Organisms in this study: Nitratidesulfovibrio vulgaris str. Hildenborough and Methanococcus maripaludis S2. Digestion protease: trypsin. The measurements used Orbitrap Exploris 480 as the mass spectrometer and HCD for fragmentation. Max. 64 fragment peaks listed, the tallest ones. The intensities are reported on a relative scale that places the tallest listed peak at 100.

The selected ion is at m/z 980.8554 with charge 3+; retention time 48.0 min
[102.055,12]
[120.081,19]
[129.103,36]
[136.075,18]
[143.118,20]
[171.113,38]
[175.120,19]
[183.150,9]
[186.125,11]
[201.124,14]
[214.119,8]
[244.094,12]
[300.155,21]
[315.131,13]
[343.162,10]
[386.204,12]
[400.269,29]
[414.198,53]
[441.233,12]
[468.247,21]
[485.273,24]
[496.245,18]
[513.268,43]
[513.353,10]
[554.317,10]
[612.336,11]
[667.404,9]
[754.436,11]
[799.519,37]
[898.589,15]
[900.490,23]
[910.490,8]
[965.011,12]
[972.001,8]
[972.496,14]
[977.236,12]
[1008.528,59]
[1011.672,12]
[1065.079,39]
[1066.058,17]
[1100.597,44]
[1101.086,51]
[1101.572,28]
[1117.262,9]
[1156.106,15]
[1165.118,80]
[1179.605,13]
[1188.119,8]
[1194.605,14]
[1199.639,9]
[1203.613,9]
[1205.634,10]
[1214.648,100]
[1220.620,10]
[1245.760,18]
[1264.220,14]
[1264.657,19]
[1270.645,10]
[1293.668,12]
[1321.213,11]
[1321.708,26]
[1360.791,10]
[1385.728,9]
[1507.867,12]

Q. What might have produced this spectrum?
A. VAENVVEALSEYEFDSFLVGTKLPKR
How sure: 99%
Other contenders: none

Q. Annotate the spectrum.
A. imm E = 102.06 | imm F = 120.08 | imm Y = 136.08 | a2 = 143.12 | b2 = 171.11 | y1 = 175.12 | int NV-CO = 186.13 | int LS = 201.12 | int NV = 214.12 | int EN = 244.09 | b3 = 300.16 | int AEN = 315.13 | int ENV = 343.16 | a4 = 386.20 | y3 = 400.27 | b4 = 414.20 | a5 = 485.27 | b5-NH3 = 496.25 | b5 = 513.27 | y4 = 513.35 | b6 = 612.34 | y13++ = 754.44 | y7 = 799.52 | y8 = 898.59 | y15++ = 900.49 | y16++ = 965.01 | y17++ = 1008.53 | y9 = 1011.67 | y18++ = 1065.08 | y19++ = 1100.60 | y20-H2O++ = 1156.11 | y20++ = 1165.12 | y21-H2O++ = 1205.63 | y21++ = 1214.65 | y11 = 1245.76 | y23++ = 1321.21 | y23++ 13C = 1321.71 | y12 = 1360.79 | y24++ = 1385.73 | y13 = 1507.87

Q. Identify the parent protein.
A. tRNA pseudouridine synthase Pus10 (pus10, Q6M124, Methanococcus maripaludis), residues 137 to 162.

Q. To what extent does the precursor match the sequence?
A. Theoretical m/z 980.8500; mass error +5.6 ppm.